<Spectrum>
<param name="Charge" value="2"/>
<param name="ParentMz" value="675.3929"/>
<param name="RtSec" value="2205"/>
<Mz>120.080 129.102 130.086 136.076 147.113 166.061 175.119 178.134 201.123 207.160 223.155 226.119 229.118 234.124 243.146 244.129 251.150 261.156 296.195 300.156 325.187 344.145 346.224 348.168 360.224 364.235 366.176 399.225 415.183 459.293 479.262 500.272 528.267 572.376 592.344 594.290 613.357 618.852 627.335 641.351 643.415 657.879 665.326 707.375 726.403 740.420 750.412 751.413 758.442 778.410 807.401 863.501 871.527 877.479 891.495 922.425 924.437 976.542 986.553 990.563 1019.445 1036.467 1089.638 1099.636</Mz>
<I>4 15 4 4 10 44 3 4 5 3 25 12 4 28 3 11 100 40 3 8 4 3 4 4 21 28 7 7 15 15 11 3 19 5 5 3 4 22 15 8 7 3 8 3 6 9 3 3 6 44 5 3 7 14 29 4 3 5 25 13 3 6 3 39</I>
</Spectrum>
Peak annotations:
ion	m/z
y1 +K	147.113
y2 +N	261.156
y3 +V	360.224
y4 +V	459.293
y5 +I	572.376
y6 +A	643.415
y7 +D	758.442
y8 +I	871.527
y9 +D	986.553
y10 +L	1099.636
y11 2+ +H	618.852
b2 +IH	251.150
b3 +L	364.235
b4 +D	479.262
b5 +I	592.344
b6 +D	707.375
b7 +A	778.410
b8 +I	891.495
b9 +V	990.563
b10 +V	1089.638
y1-H2O	129.102
y1-NH3	130.086
y2-H2O	243.146
y2-NH3	244.129
b3-H2O	346.224
a2	223.155
a7	750.412
a8	863.501
int LD-CO	201.123
int LD	229.118
int IDA	300.156
int DID	344.145
int HLD	366.176
int DAIV	399.225
int DIDA	415.183
Leading candidate: IHLDIDAIVVNK
Match probability: 99%
Mods: none
Elemental formula: C61H104N16O18
Calculated monoisotopic mass: 1348.7715 Da
Matched intensity: 70%
Bonds covered: 11 of 11
Residues whose order the peaks leave open: none

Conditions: Species of origin: Flavobacterium johnsoniae UW101. Recorded for this sample: strain: UW101; extract: SDS-PAGE gel bands, trypsin digest. Protease for the digest: trypsin. Spectra were acquired on Orbitrap Fusion Lumos.